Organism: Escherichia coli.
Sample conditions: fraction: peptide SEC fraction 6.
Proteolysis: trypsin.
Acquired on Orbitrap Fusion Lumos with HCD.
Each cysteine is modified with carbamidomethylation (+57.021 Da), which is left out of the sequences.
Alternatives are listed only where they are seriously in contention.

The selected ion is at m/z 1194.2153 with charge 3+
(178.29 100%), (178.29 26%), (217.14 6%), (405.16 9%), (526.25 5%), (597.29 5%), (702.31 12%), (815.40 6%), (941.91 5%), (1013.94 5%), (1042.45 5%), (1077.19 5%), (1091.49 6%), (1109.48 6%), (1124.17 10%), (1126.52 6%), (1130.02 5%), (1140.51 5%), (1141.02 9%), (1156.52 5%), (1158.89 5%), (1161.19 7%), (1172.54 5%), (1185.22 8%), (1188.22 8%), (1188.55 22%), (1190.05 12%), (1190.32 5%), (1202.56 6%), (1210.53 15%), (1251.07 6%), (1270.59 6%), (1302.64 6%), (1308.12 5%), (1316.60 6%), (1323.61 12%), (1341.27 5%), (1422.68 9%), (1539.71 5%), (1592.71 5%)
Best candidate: EIECAVLGNDNPQASTCGEIVLTSDFYAYDTK, probable, 90%
Formula: C153H234N38O57S2 | Theoretical neutral mass: 3579.6021 Da | Matched intensity: 17% | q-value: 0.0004 | Protein match: D-alanine--D-alanine ligase A (ddlA, P0A6J9) | Taxon: Escherichia coli | Residues the ladder does not order: E1-V6, G8-I20, S24-Y27, Y29-K32
Peak assignments: [(526.25, "y4"), (597.29, "y5"), (702.31, "b6"), (815.40, "b7"), (1109.48, "y9"), (1210.53, "y10"), (1323.61, "y11"), (1422.68, "y12")]